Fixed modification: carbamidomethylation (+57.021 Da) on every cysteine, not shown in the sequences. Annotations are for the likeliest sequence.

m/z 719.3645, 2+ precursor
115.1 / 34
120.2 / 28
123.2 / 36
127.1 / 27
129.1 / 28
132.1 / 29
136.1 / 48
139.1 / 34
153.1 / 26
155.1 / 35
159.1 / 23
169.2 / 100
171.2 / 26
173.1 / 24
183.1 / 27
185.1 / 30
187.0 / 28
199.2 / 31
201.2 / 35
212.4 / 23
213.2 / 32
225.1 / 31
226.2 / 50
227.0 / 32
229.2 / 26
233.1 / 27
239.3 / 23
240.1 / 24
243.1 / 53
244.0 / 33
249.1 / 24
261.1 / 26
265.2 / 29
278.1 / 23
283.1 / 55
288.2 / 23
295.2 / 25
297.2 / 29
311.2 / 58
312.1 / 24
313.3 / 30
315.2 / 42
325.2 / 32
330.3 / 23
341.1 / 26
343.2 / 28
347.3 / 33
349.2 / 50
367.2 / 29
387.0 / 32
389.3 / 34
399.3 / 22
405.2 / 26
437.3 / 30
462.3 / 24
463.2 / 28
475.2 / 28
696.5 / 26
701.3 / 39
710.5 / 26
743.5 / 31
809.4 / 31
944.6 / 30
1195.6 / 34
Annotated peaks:
* 349.2 = y3
* 462.3 = y4
* 696.5 = y6
* 809.4 = y7
* 405.2 = y7^2+
* 1195.6 = y11
* 243.1 = b2
* 330.3 = b3
* 129.1 = y1-18
* 225.1 = b2-18
* 226.2 = b2-17
* 313.3 = b3-17
* 710.5 = precursor-18^2+
* 120.2 = Imm-F
Candidate: NQSAEVLSFLSDK
Estimated probability: 99%
Elemental formula: C62H100N16O23
Theoretical neutral mass: 1436.7147 Da
Mass error: -0.2 ppm
Intensity explained: 22%
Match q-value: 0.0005
Protein match: Flagellar motor switch protein FliG (fliG, P57176)
Measured neutral mass: 1436.714 Da

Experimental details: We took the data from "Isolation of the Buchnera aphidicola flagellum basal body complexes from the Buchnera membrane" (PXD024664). The biological source of the sample is Buchnera aphidicola str. APS (Acyrthosiphon pisum). Recorded for this sample: strain: APS (symbiont of Acyrthosiphon pisum); material: Buchnera cells isolated from pea aphids; host: Acyrthosiphon pisum line LSR1, 4th instar. The digest was prepared with trypsin. Recorded on Orbitrap Fusion. Fragments were measured at unit resolution, so match them within 0.5 m/z.